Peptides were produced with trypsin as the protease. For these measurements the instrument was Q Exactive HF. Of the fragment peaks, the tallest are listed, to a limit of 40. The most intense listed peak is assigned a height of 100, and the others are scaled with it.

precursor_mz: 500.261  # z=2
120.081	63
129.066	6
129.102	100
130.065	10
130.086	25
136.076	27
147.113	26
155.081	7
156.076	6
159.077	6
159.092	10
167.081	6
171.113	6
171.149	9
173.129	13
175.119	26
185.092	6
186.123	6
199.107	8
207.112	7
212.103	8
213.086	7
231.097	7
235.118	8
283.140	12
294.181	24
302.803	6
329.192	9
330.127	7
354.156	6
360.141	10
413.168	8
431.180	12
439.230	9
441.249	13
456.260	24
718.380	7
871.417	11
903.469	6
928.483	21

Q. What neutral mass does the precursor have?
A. 998.507 Da, i.e. (m/z − 1.00728) × 2.

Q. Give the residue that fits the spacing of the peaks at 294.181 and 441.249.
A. The gap amounts to 147.068; the matching residue is phenylalanine (F) at residue mass 147.068.

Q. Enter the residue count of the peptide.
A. The peptide is 8 residues long.

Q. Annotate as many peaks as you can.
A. 147.11 y1 | 294.18 y2 | 441.25 y3 | 871.42 y7 | 129.10 y1-H2O | 130.09 y1-NH3 | 330.13 int(EEA) | 360.14 int(TEE) | 431.18 int(TEEA) | 120.08 immonium F

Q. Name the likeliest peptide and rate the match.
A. KTEEAFFK
P(correct): 0.99